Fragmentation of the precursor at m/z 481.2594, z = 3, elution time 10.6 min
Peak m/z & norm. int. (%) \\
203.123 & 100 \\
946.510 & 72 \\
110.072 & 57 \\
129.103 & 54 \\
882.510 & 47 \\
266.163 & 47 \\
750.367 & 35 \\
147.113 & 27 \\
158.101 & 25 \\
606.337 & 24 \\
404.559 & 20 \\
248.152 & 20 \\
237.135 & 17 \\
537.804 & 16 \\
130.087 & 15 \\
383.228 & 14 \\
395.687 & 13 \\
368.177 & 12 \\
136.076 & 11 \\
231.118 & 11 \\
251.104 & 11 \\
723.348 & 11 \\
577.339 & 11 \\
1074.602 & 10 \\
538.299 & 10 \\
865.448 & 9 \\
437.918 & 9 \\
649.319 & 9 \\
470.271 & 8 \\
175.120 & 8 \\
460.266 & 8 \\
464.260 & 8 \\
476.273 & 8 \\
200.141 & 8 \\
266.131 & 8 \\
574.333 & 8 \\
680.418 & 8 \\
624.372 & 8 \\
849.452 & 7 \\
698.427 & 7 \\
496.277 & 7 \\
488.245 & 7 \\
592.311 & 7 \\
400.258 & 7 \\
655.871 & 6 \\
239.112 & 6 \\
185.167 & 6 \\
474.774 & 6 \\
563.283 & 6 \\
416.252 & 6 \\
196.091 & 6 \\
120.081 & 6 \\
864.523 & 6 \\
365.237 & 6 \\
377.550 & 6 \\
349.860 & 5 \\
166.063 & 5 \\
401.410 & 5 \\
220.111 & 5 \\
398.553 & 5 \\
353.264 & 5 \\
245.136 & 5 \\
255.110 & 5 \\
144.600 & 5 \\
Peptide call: MVHKPSGQIM(ox)AVK [99%]
Elemental formula: C62H108N18O17S2; Theoretical neutral mass: 1440.7581 Da; Error: -1.2 ppm; Bonds covered: 9 of 12; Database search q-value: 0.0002; From protein: Dual specificity mitogen-activated protein kinase kinase 4 (MAP2K4, P45985); Location: 119-131; Organism: Homo sapiens; Order taken from the database: S6-Q8, A11-V12
Assigned peaks:
147.113	y1
464.260	y4
577.339	y5
849.452	y8
946.510	y9
1074.602	y10
537.804	y10^2
606.337	y11^2
404.559	y11^3
655.871	y12^2
231.118	b2
368.177	b3
496.277	b4
865.448	b8
563.283	b10^2
129.103	y1-18
130.087	y1-17
400.258	y4-64
698.427	y7-64
882.510	y9-64
574.333	y11-64^2
203.123	a2
237.135	int. VH
266.163	int. HK
110.072	imm(H)

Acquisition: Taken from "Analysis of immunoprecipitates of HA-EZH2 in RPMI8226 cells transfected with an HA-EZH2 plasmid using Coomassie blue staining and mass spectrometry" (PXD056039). The sample is from Homo sapiens. Recorded for this sample: strain: RPMI8226; material: myeloma cell line immunoprecipitate; genotype: transfected with HA-EZH2 plasmid; treatment: anti-HA immunoprecipitation (bait HA-EZH2); extract: anti-HA immunoprecipitate, SDS-PAGE gel band, trypsin digest. Peptides were produced with trypsin as the protease. Mass spectrometer: LTQ Orbitrap. Fragmentation method: HCD.